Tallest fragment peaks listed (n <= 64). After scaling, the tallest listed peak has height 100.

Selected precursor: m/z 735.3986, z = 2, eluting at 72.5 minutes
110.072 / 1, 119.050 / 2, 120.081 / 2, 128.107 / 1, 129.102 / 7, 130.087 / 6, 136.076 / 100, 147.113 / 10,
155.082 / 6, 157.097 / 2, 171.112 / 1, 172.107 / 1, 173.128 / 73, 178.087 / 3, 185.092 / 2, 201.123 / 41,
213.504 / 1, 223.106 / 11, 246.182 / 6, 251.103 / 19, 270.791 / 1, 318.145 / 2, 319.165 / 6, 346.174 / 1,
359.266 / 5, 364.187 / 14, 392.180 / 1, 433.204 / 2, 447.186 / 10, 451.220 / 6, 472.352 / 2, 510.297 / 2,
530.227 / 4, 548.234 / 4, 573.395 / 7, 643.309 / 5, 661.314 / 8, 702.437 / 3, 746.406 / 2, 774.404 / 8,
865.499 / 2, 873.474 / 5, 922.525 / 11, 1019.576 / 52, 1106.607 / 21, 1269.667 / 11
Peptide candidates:
#1 SLYSPGYETLLVK (99%)
Chemical formula: C69H108N14O21
Calculated mass: 1468.7813 Da
Mass error: +0.9 ppm
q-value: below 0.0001
Precursor neutral mass: 1468.783 Da
Residues the ladder does not order: S1-L2
Peak annotations: 136.08 is immonium Y | 173.13 is a(2)+ | 1019.58 is y(9)+ | 201.12 is b(2)+ | 1106.61 is y(10)+ | 251.10 is YS internal | 364.19 is b(3)+ | 223.11 is YS-CO internal | 1269.67 is y(11)+ | 922.53 is y(8)+ | 147.11 is y(1)+ | 447.19 is PGYE internal | 573.40 is y(5)+ | 129.10 is y(1)-H2O+ | 246.18 is y(2)+ | 451.22 is b(4)+ | 155.08 is PG internal | 130.09 is y(1)-NH3+ | 359.27 is y(3)+ | 548.23 is PGYET internal | 702.44 is y(6)+ | 472.35 is y(4)+ | 510.30 is y(9)++ | 157.10 is SP-CO internal | 865.50 is y(7)+ | 433.20 is b(4)-H2O+ | 318.15 is PGY internal | 185.09 is SP internal | 346.17 is b(3)-H2O+

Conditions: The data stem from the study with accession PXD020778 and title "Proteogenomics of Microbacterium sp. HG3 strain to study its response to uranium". Species sampled: Microbacterium sp. Sample conditions: strain: HG3. The peptides result from digestion with trypsin. MS instrument: Q Exactive HF.